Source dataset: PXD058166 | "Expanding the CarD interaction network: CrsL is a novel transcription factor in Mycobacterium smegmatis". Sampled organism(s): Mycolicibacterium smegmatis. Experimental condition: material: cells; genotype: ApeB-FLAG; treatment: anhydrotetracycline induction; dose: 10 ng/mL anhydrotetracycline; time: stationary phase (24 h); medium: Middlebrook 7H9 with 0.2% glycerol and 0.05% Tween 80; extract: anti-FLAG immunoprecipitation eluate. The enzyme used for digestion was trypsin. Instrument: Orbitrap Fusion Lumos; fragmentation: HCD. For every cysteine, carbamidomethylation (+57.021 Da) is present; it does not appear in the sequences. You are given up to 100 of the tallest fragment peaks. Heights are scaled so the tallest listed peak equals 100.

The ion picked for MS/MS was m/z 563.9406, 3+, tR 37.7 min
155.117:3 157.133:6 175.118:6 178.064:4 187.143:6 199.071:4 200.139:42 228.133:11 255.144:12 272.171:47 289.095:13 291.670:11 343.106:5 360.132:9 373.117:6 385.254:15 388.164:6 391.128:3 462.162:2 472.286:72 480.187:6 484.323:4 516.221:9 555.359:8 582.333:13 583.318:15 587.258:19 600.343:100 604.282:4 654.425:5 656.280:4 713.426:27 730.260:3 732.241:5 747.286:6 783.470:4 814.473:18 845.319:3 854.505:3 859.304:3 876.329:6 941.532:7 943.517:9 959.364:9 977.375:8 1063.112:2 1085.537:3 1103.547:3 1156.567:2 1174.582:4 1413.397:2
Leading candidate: NICQACETLQSIPR
Estimated confidence: firm
Alternatives: none in contention
Backbone bonds with an ion: 12 of 13; Protein's organism: Mycolicibacterium smegmatis; Neutral mass: 1688.800 Da
Ion assignments: 175.118 = y1+; 200.139 = a2+; 228.133 = b2+; 255.144 = y2-NH3+; 272.171 = y2+; 289.095 = CQ internal; 291.670 = y5-H2O++; 360.132 = CQA internal; 373.117 = CET-H2O internal; 385.254 = y3+; 388.164 = b3+; 391.128 = CET internal; 462.162 = ACET internal; 472.286 = y4+; 516.221 = b4+; 582.333 = y5-H2O+; 583.318 = y5-NH3+; 587.258 = b5+; 600.343 = y5+; 713.426 = y6+; 730.260 = b6-NH3+; 747.286 = b6+; 814.473 = y7+; 859.304 = b7-NH3+; 876.329 = b7+; 943.517 = y8+; 959.364 = b8-H2O+; 977.375 = b8+; 1085.537 = y9-H2O+; 1103.547 = y9+; 1156.567 = y10-H2O+; 1174.582 = y10+
Another precursor seems to contribute: ALSAEVAVIPR, 2+, precursor 563.33. Ions: 484.323 = y4+; 555.359 = y5+; 654.425 = y6+; 783.470 = y7+; 854.505 = y8+; 941.532 = y9+